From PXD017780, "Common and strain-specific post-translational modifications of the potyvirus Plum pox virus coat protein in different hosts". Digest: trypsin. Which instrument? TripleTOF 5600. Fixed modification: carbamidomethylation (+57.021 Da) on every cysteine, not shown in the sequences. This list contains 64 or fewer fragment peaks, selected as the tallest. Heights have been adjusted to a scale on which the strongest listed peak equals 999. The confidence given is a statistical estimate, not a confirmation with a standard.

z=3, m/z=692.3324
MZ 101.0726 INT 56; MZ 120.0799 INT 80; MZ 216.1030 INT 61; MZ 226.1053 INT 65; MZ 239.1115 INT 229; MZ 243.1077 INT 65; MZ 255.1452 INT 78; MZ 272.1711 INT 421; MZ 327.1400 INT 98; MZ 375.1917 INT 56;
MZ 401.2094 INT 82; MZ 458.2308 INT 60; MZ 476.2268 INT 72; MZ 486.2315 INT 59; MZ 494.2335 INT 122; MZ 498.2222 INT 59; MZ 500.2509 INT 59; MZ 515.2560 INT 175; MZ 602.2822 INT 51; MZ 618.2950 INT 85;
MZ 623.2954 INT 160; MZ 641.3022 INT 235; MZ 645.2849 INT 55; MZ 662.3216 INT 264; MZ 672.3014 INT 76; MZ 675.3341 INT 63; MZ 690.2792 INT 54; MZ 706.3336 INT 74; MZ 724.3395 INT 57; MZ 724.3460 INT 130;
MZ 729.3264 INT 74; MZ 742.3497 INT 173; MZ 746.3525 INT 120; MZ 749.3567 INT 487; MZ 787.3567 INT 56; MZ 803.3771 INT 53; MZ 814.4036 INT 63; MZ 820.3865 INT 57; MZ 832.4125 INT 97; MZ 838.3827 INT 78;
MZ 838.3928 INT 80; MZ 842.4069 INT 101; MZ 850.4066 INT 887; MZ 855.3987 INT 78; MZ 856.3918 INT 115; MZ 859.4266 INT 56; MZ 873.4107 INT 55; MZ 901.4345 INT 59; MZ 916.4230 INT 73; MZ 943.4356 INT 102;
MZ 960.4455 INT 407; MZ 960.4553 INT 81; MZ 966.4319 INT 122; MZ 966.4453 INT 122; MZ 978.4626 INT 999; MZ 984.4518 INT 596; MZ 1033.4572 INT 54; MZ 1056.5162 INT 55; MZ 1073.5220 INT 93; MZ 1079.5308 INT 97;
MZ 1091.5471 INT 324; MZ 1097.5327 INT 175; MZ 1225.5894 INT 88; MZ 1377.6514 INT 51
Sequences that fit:
- HTPGTFTNQLQTSFNEPR (prob. 0.99)
Modified residues: none
Formula: C90H135N27O30
Theoretical neutral mass: 2073.9868 Da
Intensity explained: 67%
Bonds covered: 13 of 17
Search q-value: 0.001
Precursor neutral mass: 2073.975 Da
Order not fixed by the main ion series: H1-T2, P3-T5, P17-R18
Ion assignments:
y8: 978.46
y7: 850.41
b9: 984.45
y6: 749.36
y2: 272.17
y9: 1091.55
y5: 662.32
b6: 641.30
b2: 239.11
b10: 1097.53
y4: 515.26
b7: 742.35
b6-18: 623.30
b5: 494.23
b9-18: 966.45
b8: 856.39
b10-18: 1079.53
b11: 1225.59
y3: 401.21
y8-18: 960.46
immonium F: 120.08
y2-17: 255.15
b8-18: 838.38
b5-18: 476.23
internal-NQ: 243.11
b7-18: 724.34